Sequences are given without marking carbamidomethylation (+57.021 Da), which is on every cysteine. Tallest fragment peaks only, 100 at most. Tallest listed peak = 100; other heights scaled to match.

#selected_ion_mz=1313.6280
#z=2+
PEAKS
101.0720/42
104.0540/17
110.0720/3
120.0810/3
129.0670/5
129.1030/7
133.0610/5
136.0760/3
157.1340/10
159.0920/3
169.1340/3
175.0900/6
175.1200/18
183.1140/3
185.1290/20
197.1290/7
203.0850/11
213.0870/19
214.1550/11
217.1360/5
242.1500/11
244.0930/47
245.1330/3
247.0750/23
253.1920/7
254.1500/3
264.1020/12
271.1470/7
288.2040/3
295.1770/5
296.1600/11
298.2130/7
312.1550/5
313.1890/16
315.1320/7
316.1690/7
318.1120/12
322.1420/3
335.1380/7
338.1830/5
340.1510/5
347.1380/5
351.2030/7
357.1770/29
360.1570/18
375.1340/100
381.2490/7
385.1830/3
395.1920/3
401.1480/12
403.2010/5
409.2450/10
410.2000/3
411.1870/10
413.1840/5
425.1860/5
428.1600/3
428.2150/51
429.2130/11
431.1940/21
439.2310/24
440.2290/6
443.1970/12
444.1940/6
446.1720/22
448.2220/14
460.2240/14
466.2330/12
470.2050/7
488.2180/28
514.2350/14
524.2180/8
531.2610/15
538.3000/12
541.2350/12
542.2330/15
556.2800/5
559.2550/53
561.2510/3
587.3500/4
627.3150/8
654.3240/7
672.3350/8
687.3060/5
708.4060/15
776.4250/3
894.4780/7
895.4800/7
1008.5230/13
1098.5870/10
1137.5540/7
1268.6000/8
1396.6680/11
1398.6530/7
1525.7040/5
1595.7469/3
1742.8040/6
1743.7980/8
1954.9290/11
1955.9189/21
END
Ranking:
  MDQIAIPDFAQGAMENWGLVTYR	very strong, 99%
PTMs: none; Formula: C117H176N30O35S2; Theoretical neutral mass: 2625.2356 Da; Error: +2.2 ppm; Backbone bonds with an ion: 17 of 22; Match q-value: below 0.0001; Protein: Aminopeptidase (NCU09228, Q7S394); Protein's organism: Neurospora crassa; Observed mass: 2625.241 Da; Stretches of unproven order: M1-D2, P7-D8, A10-Q11, G12-A13, G18-L19
Peak labels:
101.07: Imm-Q
104.05: Imm-M
120.08: Imm-F
136.08: Imm-Y
159.09: Imm-W
175.12: y1
247.08: b2
298.21: int IAI
313.19: int QIA
338.18: y2
347.14: a3
357.18: int DQI
360.16: int PDF
375.13: b3
428.22: int DQIA
431.19: int PDFA
439.23: y3
446.17: int AMEN
460.22: a4
470.21: b4-H2O
488.22: b4
531.26: a5
538.30: y4
541.24: b5-H2O
542.23: b5-NH3
559.26: b5
654.32: b6-H2O
672.34: b6
708.41: y6
894.48: y7
895.48: y7 iso1
1008.52: y8
1137.55: y9
1268.60: y10
1396.67: y12
1595.75: y14
1742.80: y15
1743.80: y15 iso1
1954.93: y17
1955.92: y17 iso1

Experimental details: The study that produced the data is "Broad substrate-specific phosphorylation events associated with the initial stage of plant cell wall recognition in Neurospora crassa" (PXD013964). Organism(s): Neurospora crassa. The sample: strain: FGSC 2489; genotype: wild type; medium: Vogel's salts, pre-grown on 2% sucrose; treatment: cellobiose; dose: 0.5%; time: 2 minute. The protease here was trypsin. Data were collected on Q Exactive.